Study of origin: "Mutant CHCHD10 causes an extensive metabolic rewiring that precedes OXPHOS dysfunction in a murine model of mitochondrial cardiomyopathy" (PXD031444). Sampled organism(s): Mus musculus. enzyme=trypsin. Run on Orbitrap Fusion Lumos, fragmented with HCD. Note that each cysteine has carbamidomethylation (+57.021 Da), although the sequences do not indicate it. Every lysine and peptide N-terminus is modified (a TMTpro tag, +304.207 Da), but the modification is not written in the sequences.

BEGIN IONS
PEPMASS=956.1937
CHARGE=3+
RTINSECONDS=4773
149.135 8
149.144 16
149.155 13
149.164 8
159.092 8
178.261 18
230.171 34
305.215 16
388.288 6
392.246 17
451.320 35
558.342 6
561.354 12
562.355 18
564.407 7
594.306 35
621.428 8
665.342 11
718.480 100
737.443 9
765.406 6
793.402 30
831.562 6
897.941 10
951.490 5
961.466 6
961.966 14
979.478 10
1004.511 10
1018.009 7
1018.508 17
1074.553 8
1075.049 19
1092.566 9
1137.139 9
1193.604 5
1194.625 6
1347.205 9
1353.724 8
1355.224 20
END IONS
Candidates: {"SSDAQWLTAEERDQLIPGLK selected as M+1": "90%"}
Formula: C114[13C]14H207N29[15N]4O40
From protein: Pterin-4-alpha-carbinolamine dehydratase 2 (Pcbd2, Q9CZL5)
Residues: 35-54
Taxon: Mus musculus
Ion assignments:
- 159.092: imm W
- 305.215: intact tag
- 392.246: b1
- 451.320: y1
- 564.407: y2
- 594.306: b3
- 621.428: y3
- 665.342: b4
- 718.480: y4
- 765.406: a5
- 793.402: b5
- 831.562: y5
- 951.490: a6
- 961.466: b14++
- 961.966: b14++ 13C
- 979.478: b6
- 1018.009: b15++
- 1018.508: b15++ 13C
- 1074.553: b16++
- 1075.049: b16++ 13C
- 1092.566: b7
- 1193.604: b8